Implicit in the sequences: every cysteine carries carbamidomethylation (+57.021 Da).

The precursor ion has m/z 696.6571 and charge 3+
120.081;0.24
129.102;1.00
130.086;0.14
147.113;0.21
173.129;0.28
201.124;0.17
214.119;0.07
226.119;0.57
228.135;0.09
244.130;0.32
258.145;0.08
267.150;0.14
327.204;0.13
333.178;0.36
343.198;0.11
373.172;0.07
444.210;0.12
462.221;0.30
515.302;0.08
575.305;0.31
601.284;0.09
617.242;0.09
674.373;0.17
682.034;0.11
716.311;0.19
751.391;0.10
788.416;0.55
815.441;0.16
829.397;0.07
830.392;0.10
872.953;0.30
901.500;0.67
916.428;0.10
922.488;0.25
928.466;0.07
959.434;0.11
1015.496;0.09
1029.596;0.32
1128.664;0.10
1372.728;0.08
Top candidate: none found
Neutral mass: 2086.949 Da

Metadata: organism=Borreliella burgdorferi. Experimental condition: run type: fraction series; strain: B31-5A4; extract: total proteome, high pH reversed-phase fractionation; fraction: fraction 8.